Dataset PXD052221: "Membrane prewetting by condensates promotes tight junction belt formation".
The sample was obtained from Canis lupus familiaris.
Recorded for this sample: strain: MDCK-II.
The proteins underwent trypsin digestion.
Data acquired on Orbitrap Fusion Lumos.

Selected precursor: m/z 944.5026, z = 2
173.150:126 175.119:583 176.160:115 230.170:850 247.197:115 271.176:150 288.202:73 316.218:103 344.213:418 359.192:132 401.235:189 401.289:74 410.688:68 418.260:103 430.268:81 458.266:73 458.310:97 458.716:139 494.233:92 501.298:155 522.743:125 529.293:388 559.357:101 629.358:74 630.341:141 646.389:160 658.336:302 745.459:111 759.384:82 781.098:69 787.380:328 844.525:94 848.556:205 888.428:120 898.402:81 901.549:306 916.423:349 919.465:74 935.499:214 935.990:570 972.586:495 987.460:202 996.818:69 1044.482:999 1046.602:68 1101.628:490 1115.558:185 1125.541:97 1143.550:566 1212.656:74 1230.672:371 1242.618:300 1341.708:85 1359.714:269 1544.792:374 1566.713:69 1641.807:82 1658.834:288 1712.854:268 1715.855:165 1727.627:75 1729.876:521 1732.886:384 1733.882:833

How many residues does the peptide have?
Residue count: 16.

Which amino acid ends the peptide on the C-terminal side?
R (arginine).

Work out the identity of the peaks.
b8 at 1044.482, intact tag at 230.170, y1 at 175.119, precursor-NH3^2+ at 935.990, b9 at 1143.550, y10 at 972.586, y11 at 1101.628, b1 at 344.213, b3 at 529.293, y15 at 1544.792, y12 at 1230.672, b6 at 916.423, b5 at 787.380, y9 at 901.549, b4 at 658.336, b10 at 1242.618, y13 at 1359.714, precursor-H2O^2+ at 935.499, b7 at 987.460, b2 at 401.235, a9 at 1115.558, y6 at 646.389, a3 at 501.298, y2-NH3 at 271.176, a4 at 630.341, internal-STGL at 359.192, a6 at 888.428, y7 at 745.459, a1 at 316.218, y5 at 559.357, b9-H2O at 1125.541, y4 at 458.310, y8 at 844.525, y13-H2O at 1341.708, a5 at 759.384, y3 at 401.289, y6-NH3 at 629.358, y12-H2O at 1212.656, y2 at 288.202

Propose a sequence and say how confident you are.
[TMT6plex]-NGQEEEAGVVSTGLIR
Estimated confidence: firm, 99%
Other contenders: none

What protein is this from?
DLA class II histocompatibility antigen, DR-1 beta chain (P18470), residues 163 to 178 (shared; other genes: 47).

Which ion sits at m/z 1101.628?
The identity of the m/z 1101.628 peak is y11: the last 11 residues (EAGVVSTGLIR), charge 1+.